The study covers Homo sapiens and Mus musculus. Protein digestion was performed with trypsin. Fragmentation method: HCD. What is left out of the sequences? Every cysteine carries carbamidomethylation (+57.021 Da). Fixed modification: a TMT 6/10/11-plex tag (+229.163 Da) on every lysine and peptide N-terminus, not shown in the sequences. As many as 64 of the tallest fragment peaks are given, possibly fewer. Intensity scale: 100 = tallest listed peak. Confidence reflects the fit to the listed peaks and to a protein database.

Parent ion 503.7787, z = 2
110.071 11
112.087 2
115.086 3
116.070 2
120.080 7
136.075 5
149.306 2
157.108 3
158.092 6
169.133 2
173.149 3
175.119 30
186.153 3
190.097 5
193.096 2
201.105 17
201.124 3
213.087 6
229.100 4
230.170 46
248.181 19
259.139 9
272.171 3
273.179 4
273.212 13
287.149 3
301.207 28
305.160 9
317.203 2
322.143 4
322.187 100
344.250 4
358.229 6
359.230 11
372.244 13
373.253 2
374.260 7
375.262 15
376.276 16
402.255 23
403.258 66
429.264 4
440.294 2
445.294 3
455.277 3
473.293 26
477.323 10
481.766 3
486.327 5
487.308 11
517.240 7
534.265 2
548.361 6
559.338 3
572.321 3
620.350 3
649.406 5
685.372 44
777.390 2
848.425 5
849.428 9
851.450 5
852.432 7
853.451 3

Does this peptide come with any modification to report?
No modification to report.

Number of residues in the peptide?
Residues: 7.

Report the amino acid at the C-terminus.
Arginine [R].

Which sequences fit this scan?
AATPDFR - 90%

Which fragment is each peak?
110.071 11 unassigned
112.087 2 imm(R-17)
115.086 3 unassigned
116.070 2 unassigned
120.080 7 imm(F)
136.075 5 unassigned
149.306 2 unassigned
157.108 3 y1-18
158.092 6 y1-17
169.133 2 unassigned
173.149 3 unassigned
175.119 30 y1
186.153 3 unassigned
190.097 5 unassigned
193.096 2 unassigned
201.105 17 unassigned
201.124 3 unassigned
213.087 6 internal-PD
229.100 4 unassigned
230.170 46 tag ion
248.181 19 unassigned
259.139 9 unassigned
272.171 3 unassigned
273.179 4 unassigned
273.212 13 a1
287.149 3 unassigned
301.207 28 b1
305.160 9 y2-17
317.203 2 unassigned
322.143 4 unassigned
322.187 100 y2
344.250 4 a2
358.229 6 unassigned
359.230 11 unassigned
372.244 13 b2
373.253 2 unassigned
374.260 7 unassigned
375.262 15 unassigned
376.276 16 unassigned
402.255 23 unassigned
403.258 66 unassigned
429.264 4 unassigned
440.294 2 unassigned
445.294 3 a3
455.277 3 b3-18
473.293 26 b3
477.323 10 unassigned
481.766 3 unassigned
486.327 5 unassigned
487.308 11 unassigned
517.240 7 y4-17
534.265 2 y4
548.361 6 unassigned
559.338 3 unassigned
572.321 3 unassigned
620.350 3 unassigned
649.406 5 unassigned
685.372 44 b5
777.390 2 unassigned
848.425 5 unassigned
849.428 9 unassigned
851.450 5 unassigned
852.432 7 unassigned
853.451 3 unassigned

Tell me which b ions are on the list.
b1, b2, b3 and b5.